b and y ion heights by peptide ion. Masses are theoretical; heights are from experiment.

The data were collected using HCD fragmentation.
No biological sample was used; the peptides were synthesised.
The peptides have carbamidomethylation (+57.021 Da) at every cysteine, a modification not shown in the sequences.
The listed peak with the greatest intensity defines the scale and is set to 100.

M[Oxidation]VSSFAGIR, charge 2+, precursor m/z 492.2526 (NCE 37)
175.119	18	y(1)
247.111	15	b(2)
288.203	2	y(2)
334.143	5	b(3)
345.224	12	y(3)
416.262	21	y(4)
563.330	16	y(5)
650.362	30	y(6)
737.394	100	y(7)
836.462	11	y(8)

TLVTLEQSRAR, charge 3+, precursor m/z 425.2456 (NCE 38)
175.119	39	y(1)
215.139	77	b(2)
245.148	1	y(4)(2+)
246.156	12	y(2)
309.178	25	y(5)(2+)
314.207	1	b(3)
373.699	13	y(6)(2+)
402.257	2	y(3)
430.241	36	y(7)(2+)
480.765	99	y(8)(2+)
489.289	7	y(4)
530.299	100	y(9)(2+)
586.841	6	y(10)(2+)
617.348	9	y(5)
746.390	12	y(6)
859.474	10	y(7)
960.522	5	y(8)

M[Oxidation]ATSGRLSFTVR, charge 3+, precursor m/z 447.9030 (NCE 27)
175.119	6	y(1)
219.080	16	b(2)
274.187	2	y(2)
320.127	2	b(3)
375.235	8	y(3)
468.275	14	y(8)(2+)
511.791	44	y(9)(2+)
522.303	7	y(4)
562.315	100	y(10)(2+)
597.833	50	y(11)(2+)
609.336	5	y(5)
722.420	3	y(6)

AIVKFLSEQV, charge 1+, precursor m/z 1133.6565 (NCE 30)
185.128	30	b(2)
246.145	7	y(2)
284.197	24	b(3)
412.292	29	b(4)
559.360	100	b(5)
672.444	65	b(6)
759.476	18	b(7)
850.467	29	y(7)
888.519	21	b(8)
949.535	10	y(8)
1016.578	16	b(9)

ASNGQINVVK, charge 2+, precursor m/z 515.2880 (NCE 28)
147.113	55	y(1)
159.076	37	b(2)
246.181	34	y(2)
273.119	5	b(3)
330.141	8	b(4)
345.250	13	y(3)
379.232	3	y(7)(2+)
436.253	17	y(8)(2+)
459.293	83	y(4)
479.769	10	y(9)(2+)
571.283	9	b(6)
572.377	72	y(5)
700.435	26	y(6)
757.457	100	y(7)
784.395	7	b(8)
871.500	81	y(8)
883.463	28	b(9)
958.532	9	y(9)